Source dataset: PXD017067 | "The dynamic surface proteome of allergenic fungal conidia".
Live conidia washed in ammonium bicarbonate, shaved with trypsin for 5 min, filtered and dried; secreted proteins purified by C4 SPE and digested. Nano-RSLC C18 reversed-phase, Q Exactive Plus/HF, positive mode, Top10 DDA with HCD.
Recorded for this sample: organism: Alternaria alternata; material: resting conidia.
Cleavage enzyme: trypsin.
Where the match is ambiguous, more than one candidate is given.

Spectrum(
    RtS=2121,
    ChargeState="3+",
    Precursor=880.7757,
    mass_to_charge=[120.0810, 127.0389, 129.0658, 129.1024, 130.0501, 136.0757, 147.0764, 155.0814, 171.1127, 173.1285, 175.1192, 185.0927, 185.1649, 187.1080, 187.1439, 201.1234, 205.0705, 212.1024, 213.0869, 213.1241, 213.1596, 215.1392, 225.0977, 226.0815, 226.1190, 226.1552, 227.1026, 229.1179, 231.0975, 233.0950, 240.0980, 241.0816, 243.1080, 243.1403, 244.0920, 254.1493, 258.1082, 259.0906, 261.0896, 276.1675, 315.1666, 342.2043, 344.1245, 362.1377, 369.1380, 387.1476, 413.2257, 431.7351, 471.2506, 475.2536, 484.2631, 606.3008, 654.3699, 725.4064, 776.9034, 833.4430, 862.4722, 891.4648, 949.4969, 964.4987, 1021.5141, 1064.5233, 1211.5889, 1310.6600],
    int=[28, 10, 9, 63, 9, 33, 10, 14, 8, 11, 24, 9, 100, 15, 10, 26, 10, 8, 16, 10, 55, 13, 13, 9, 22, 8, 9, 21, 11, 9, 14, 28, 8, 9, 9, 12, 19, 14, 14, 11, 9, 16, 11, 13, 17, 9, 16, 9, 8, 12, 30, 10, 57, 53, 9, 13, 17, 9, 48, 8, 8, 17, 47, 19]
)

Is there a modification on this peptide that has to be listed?
Nope.

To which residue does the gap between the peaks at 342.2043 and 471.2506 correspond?
The distance between the peaks is 129.0463, which fits the residue mass of glutamate (E), 129.0426.

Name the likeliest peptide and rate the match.
LVEEQNFDLNKVFDSHAGIAHTR, probability 99%

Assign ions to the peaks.
- y1+, 175.1192
- y2+, 276.1675
- y3+, 413.2257
- y4+, 484.2631
- y6+, 654.3699
- y7+, 725.4064
- y8+, 862.4722
- y8++, 431.7351
- y9+, 949.4969
- y9++, 475.2536
- y10+, 1064.5233
- y11+, 1211.5889
- y11++, 606.3008
- y12+, 1310.6600
- y14++, 776.9034
- y15++, 833.4430
- y17++, 964.4987
- y18++, 1021.5141
- b2+, 213.1596
- b3+, 342.2043
- b4+, 471.2506
- a2+, 185.1649
- AG internal, 129.0658
- GI internal, 171.1127
- VE-CO internal, 201.1234
- SH internal, 225.0977
- VE internal, 229.1179
- EE-CO internal, 231.0975
- EQ-H2O internal, 240.0980
- EE-H2O internal, 241.0816
- QN internal, 243.1080
- EQ internal, 258.1082
- EE internal, 259.0906
- immonium F, 120.0810

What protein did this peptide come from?
glutamine--fructose-6-phosphate transaminase (isomerizing) (CC77DRAFT_934046, A0A177DPG1, Alternaria alternata), residues 169 to 191; the same sequence is also encoded elsewhere (other genes: 1).

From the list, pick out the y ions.
y1, y2, y3, y4, y6, y7, y8, y9, y10, y11, y12, y14, y15, y17 and y18.

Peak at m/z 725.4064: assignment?
At m/z 725.4064 the ion is y7+, which denotes the last 7 residues (AGIAHTR), charge 1+.